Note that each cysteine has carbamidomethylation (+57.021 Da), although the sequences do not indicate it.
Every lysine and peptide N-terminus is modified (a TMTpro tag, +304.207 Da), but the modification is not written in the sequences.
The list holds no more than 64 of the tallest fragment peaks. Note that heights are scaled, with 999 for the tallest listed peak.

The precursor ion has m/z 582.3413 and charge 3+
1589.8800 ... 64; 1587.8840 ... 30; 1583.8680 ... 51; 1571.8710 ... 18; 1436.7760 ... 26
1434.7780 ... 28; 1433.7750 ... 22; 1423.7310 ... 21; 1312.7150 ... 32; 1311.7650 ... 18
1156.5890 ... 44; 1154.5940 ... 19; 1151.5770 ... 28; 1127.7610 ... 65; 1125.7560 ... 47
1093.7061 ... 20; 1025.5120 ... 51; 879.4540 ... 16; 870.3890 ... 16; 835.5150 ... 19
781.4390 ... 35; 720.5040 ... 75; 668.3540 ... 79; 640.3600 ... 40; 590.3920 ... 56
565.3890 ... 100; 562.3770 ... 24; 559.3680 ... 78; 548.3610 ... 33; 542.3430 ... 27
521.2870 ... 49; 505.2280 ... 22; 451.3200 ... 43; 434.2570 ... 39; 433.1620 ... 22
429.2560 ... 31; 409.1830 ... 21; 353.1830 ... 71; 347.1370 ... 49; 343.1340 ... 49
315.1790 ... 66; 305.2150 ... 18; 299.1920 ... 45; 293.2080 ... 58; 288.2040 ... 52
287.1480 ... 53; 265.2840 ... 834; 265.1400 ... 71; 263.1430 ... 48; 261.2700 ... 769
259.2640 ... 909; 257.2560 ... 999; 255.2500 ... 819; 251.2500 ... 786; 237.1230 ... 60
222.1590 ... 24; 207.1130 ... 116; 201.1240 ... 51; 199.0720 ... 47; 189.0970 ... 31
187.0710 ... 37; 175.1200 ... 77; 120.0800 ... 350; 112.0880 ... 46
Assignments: 451.3200 = y1 +K, 720.5040 = y3 +IR, 1311.7650 = y8, 434.2570 = b1 +E, 521.2870 = b2 +S, 668.3540 = b3 +F, 781.4390 = b4 +L, 1025.5120 = b6 +ED, 590.3920 = y2-NH3, 640.3600 = a3, 112.0880 = immonium R-NH3, 120.0800 = immonium F, 305.2150 = whole tag
Top candidate: ESFLEDIRK 0.90
Modified residues: only the fixed ones | Chemical formula: C66[13C]14H131N15[15N]4O23 | Explained intensity: 11% | Bond coverage: 6 of 8 | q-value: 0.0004 | Observed mass: 1744.002 Da | Stretches of unproven order: E5-D6, I7-R8

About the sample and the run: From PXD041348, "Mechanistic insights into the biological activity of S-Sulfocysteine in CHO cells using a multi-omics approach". The sample was sourced from Cricetulus griseus. The sample: run type: fraction series; strain: CHO-K1 GS; material: cells; extract: tryptic peptides, high pH reversed-phase fraction; fraction: fraction 3. Proteolytic enzyme: trypsin. The mass spectrometer was timsTOF Pro.